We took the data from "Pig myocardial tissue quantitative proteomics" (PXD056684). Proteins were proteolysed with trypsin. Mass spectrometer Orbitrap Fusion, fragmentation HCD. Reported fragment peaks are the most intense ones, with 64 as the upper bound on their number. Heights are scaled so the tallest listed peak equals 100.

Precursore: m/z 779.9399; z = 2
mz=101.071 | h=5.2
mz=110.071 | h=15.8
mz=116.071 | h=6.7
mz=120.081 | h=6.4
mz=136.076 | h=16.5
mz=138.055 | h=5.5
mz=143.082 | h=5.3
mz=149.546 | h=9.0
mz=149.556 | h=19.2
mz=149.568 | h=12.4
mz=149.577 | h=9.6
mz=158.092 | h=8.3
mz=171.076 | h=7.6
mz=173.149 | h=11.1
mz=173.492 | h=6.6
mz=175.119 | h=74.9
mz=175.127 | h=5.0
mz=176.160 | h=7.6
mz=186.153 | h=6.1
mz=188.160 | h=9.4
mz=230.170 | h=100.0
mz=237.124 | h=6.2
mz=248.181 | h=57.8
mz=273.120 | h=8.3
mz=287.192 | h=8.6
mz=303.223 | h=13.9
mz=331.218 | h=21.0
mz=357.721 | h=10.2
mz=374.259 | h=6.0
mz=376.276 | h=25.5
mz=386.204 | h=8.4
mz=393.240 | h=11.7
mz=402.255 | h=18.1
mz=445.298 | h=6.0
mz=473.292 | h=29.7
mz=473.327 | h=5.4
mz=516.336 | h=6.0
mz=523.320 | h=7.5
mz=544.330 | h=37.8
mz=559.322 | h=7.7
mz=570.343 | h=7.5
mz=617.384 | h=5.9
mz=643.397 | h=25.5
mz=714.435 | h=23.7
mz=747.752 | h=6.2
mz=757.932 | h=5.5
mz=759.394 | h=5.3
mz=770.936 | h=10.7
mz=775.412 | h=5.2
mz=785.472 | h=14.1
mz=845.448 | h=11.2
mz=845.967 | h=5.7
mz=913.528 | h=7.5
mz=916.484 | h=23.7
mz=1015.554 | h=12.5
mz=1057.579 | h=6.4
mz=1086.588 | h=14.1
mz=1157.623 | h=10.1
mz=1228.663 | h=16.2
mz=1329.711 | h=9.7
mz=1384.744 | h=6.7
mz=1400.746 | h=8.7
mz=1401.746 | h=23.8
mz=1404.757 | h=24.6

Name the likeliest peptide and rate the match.
(tmt)-TAAAVAAQSGVLDR [very strong]

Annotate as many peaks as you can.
{"175.119": "y1", "559.322": "y5", "845.448": "y8", "916.484": "y9", "1015.554": "y10", "1086.588": "y11", "1157.623": "y12", "1228.663": "y13", "331.218": "b1", "402.255": "b2", "473.292": "b3", "544.330": "b4", "643.397": "b5", "714.435": "b6", "785.472": "b7", "913.528": "b8", "1057.579": "b10", "158.092": "y1-NH3", "273.120": "y2-NH3", "386.204": "y3-NH3", "303.223": "a1", "374.259": "a2", "445.298": "a3", "516.336": "a4", "770.936": "p-H2O²⁺", "143.082": "int. AA", "101.071": "immonium Q", "230.170": "whole tag"}

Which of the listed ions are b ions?
b1, b2, b3, b4, b5, b6, b7, b8 and b10.

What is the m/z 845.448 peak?
You are looking at y8 at m/z 845.448, which corresponds to the last 8 residues (AQSGVLDR), charge 1+.